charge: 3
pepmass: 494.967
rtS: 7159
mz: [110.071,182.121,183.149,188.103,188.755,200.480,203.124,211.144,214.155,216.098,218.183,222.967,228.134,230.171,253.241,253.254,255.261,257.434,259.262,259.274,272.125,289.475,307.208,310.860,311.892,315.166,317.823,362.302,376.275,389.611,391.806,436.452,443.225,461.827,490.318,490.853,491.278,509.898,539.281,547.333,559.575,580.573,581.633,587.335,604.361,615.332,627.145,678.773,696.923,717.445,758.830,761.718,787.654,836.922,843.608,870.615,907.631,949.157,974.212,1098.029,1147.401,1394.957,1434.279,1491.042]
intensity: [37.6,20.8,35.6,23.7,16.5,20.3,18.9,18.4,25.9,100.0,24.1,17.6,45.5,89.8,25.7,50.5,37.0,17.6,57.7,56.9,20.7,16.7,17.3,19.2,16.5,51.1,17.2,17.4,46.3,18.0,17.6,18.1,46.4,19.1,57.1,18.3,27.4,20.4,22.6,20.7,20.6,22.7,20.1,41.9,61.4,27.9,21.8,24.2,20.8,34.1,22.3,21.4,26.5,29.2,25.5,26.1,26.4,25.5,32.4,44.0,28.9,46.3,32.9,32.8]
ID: TNVQIPLLNNK(+229.16)
Confidence: very high
Mods: a TMT 6/10/11-plex tag on K11; Calculated monoisotopic mass: 1481.8769 Da; Protein match: C-type lectin domain-containing protein (MGAL_10B083341, A0A8B6HSJ7); Protein positions: 26-36; Species: Mytilus galloprovincialis; Residues whose order the peaks leave open: T1-N2, I5-L7
What each peak is:
ion	m/z
a2	188.103
b2	216.098
cleaved tag	230.171
b3	315.166
y1	376.275
b4	443.225
y2	490.318
b5-NH3	539.281
y3-NH3	587.335
y3	604.361
y4	717.445

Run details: Sample: Mytilus galloprovincialis. Protease for the digest: trypsin. Acquisition instrument: LTQ Orbitrap Elite.